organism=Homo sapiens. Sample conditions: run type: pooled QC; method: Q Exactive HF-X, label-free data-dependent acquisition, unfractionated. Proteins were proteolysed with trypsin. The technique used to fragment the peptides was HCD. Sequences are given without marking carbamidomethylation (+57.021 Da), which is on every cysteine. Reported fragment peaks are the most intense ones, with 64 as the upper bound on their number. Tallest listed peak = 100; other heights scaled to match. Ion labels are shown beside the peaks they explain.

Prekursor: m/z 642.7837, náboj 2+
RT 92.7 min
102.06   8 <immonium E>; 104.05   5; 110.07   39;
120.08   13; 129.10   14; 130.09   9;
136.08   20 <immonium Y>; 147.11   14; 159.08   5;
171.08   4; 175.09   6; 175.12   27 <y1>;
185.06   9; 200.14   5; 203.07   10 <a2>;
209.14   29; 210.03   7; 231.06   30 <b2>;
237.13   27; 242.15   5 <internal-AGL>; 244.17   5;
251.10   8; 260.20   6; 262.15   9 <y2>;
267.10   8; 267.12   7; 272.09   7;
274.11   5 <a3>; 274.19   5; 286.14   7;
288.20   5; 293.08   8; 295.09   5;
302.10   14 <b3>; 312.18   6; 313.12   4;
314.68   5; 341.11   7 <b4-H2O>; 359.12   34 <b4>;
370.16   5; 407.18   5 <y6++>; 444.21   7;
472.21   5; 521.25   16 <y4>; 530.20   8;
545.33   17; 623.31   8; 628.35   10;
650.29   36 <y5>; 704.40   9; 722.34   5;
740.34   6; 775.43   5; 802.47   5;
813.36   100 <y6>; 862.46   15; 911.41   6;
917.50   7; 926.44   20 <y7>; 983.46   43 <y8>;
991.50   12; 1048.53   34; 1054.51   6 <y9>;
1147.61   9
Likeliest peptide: DDAGLYECVSR
Confidence in the match: firm, 99%
Formula: C52H81N15O21S | Calculated mass: 1283.5452 Da | Measured neutral mass: 1283.553 Da | Residues the ladder does not order: C8-V9
Probable co-eluting peptide: HVMDGSLPTSLK [z=2] - y1 147.11, b2 237.13, y2 260.20, y5 545.33, b7 740.34, y8 802.47, y10 1048.53, y11 1147.61